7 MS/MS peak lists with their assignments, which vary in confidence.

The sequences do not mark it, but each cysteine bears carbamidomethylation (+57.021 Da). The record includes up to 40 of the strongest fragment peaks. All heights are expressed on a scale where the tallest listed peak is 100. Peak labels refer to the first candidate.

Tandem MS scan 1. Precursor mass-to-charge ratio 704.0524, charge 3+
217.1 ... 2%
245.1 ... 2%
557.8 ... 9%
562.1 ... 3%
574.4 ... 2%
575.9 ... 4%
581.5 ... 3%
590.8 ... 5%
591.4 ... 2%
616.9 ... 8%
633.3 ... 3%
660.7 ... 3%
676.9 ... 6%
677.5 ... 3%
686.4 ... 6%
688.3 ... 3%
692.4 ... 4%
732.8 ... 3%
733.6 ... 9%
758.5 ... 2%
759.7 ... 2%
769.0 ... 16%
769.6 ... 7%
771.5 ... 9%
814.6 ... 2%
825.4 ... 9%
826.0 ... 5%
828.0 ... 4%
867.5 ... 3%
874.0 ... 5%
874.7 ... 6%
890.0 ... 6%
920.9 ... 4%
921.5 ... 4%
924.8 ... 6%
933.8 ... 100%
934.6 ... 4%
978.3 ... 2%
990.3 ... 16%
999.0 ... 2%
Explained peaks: a2 (217.1), b2 (245.1), y10²⁺ (575.9), y11²⁺ (633.3), y12²⁺ (676.9), y13²⁺ (733.6), b7 (758.5), y14²⁺ (769.0), y15²⁺ (825.4), y8-H2O (867.5), y16²⁺ (890.0), y17²⁺ (933.8), y18²⁺ (990.3)
Best hit: MLSEIAISDEK[Label:13C(6)15N(2)]AFAQLVTK[Label:13C(6)15N(2)] [99%]
Chemical formula: C81[13C]12H156N18[15N]4O30S | Organism: Staphylococcus aureus

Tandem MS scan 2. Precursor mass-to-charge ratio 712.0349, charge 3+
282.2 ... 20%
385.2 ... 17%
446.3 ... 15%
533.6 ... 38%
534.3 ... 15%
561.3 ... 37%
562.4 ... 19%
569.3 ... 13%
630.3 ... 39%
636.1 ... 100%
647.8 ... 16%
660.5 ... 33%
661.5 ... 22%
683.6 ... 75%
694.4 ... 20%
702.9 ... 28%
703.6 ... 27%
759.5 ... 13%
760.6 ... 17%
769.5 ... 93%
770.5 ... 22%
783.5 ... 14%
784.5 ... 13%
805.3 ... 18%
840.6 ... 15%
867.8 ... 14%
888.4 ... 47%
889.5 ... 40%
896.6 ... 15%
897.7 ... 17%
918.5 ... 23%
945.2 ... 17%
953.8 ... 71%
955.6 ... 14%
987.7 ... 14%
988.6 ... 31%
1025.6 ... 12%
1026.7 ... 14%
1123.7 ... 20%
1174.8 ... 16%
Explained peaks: y7²⁺ (385.2), b10²⁺ (533.6), y18³⁺ (636.1), b12²⁺ (647.8), b13²⁺ (683.6), y7 (769.5), y7 M+1 (770.5), b8 (805.3), y8 (840.6), b9 (918.5), y18²⁺ (953.8), y9 (955.6)
Best hit: DIPGSHVVIFNDAPSDTTIK[Label:13C(6)15N(2)] [90%]
Chemical formula: C88[13C]6H148N22[15N]2O32 | Organism: Staphylococcus aureus

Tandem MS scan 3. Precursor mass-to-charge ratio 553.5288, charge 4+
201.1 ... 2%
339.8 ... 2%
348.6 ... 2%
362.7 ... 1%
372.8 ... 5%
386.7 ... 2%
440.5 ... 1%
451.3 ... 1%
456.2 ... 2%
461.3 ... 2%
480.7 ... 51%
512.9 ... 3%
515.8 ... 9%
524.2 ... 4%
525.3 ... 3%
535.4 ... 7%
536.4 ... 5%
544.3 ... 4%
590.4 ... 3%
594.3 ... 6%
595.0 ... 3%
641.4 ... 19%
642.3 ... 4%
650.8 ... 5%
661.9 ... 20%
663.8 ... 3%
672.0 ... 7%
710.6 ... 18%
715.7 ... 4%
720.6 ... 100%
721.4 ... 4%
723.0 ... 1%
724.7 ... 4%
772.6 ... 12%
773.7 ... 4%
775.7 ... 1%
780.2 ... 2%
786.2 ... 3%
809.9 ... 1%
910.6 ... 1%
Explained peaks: a2 (201.1), y11³⁺ (480.7), y9²⁺ (590.4), b5 (641.4), b5 M+1 (642.3), y15³⁺ (661.9), y10²⁺ (672.0), y11²⁺ (720.6), b6 (772.6), b6 M+1 (773.7)
Best hit: DIK[Label:13C(6)15N(2)]FEMPYEEAK[Label:13C(6)15N(2)]EWMLK[Label:13C(6)15N(2)] [90%]
Chemical formula: C83[13C]18H151N15[15N]6O29S2 | Organism: Staphylococcus aureus

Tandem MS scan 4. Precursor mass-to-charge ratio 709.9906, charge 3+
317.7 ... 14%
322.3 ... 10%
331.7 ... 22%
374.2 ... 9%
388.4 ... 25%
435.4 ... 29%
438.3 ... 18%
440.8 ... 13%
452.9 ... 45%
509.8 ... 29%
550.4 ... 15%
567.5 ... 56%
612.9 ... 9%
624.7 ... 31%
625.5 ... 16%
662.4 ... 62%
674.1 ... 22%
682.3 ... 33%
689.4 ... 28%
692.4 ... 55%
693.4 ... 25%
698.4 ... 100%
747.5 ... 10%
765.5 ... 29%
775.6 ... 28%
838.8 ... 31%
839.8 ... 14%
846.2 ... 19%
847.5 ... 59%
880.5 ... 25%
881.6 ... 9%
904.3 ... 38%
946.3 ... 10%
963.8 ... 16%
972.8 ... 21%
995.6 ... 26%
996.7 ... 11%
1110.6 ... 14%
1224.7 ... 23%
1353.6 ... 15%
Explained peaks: y2 (322.3), b6²⁺ (331.7), b7²⁺ (388.4), y3 (435.4), b4 (438.3), y7²⁺ (440.8), b8²⁺ (452.9), b9²⁺ (509.8), y4 (550.4), b10²⁺ (567.5), y10²⁺ (612.9), b11²⁺ (624.7), b6 (662.4), b12²⁺ (682.3), y6-H2O or a7 (747.5), y6 (765.5), b7 (775.6), y14²⁺ (846.2), b15²⁺ (847.5), y7 (880.5), y7 M+1 (881.6), b16²⁺ or b8 (904.3), y16²⁺ (946.3), b17-H2O²⁺ (963.8), b17²⁺ (972.8), y8 (995.6), y8 M+1 (996.7), y9 (1110.6), y10 (1224.7), y11 (1353.6)
Best hit: AR[Label:13C(6)15N(4)]AESHLENDDDNTDIHR[Label:13C(6)15N(4)] [99%]
Chemical formula: C71[13C]12H130N22[15N]8O35 | Organism: Staphylococcus aureus

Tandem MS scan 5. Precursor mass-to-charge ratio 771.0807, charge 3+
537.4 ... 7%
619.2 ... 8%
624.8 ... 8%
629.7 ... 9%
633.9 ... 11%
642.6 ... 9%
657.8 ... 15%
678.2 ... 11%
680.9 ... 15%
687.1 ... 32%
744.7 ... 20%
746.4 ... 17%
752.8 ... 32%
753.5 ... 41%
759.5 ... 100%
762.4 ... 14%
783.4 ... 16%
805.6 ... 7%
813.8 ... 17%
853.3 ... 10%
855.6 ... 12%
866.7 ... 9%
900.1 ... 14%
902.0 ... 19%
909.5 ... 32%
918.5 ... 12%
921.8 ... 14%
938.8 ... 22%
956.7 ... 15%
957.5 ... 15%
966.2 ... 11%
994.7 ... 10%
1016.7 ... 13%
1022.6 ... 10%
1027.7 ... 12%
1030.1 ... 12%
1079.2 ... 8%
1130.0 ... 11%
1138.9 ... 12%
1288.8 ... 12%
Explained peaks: b13-H2O²⁺ (619.2), y7 (855.6), y17²⁺ (918.5), y8 or b10 (956.7), b19²⁺ or y18-H2O²⁺ (966.2), y19-H2O²⁺ (994.7), b20²⁺ (1022.6), b11 (1027.7), b21²⁺ (1079.2)
Best hit: SFAGINGVPIALNTTDTEEIIK[Label:13C(6)15N(2)] [60%]

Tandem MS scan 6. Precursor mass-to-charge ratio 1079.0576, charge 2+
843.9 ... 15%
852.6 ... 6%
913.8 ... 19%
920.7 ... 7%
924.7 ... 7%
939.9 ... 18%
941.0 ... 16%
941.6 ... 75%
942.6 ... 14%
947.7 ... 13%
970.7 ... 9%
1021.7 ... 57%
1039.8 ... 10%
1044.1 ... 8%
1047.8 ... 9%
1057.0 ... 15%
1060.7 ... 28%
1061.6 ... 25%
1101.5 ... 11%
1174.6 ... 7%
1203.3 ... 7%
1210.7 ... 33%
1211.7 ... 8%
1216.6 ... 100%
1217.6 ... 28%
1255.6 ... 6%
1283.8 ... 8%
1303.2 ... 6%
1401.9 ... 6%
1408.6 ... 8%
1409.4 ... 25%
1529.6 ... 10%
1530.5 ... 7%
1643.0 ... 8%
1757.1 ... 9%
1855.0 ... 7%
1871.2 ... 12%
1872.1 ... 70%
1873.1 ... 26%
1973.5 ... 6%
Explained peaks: y14²⁺ (843.9), y8-NH3 (924.7), y8 (941.6), y8 M+1 (942.6), b7 (947.7), y17²⁺ (1021.7), y9-NH3 (1039.8), b9 (1101.5), y11 (1210.7), y11 M+1 (1211.7), b10 (1216.6), b10 M+1 (1217.6), b14 (1643.0), b15 (1757.1), b16-NH3 (1855.0), b16 (1872.1), b16 M+1 (1873.1)
Best hit: DIIEYFR[Label:13C(6)15N(4)]PGDTLVLNDTR[Label:13C(6)15N(4)] [99%]
Chemical formula: C83[13C]12H149N17[15N]8O31 | Organism: Staphylococcus aureus

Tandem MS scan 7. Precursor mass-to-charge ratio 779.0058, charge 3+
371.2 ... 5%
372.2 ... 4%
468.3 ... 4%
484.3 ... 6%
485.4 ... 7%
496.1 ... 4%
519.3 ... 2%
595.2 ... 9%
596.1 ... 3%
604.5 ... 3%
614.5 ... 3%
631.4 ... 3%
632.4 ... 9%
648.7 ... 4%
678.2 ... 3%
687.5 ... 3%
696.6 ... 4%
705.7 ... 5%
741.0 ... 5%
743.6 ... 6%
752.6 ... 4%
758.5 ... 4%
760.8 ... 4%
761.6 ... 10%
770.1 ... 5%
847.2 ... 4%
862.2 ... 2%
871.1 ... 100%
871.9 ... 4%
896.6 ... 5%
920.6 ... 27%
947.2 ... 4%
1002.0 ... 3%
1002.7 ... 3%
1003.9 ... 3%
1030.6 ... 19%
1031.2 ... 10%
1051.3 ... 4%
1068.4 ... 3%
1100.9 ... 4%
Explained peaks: b4 (496.1), b5 (595.2), b5 M+1 (596.1), y12²⁺ (758.5), y14²⁺ (871.1), y15²⁺ (920.6), y16²⁺ (1002.0), y17²⁺ (1030.6)
Best hit: DCGYVPQCPNCDISLTYHK[Label:13C(6)15N(2)] [90%]
Chemical formula: C92[13C]6H147N25[15N]2O33S3 | Organism: Staphylococcus aureus

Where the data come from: The sample is from Staphylococcus aureus subsp. aureus str. Newman. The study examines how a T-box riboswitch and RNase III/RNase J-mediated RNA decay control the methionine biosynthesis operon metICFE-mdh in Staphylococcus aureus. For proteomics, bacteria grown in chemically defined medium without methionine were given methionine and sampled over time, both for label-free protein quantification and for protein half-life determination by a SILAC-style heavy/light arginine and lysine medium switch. For digestion, trypsin was used. Low-resolution MS/MS; allow 0.5 m/z on fragment masses.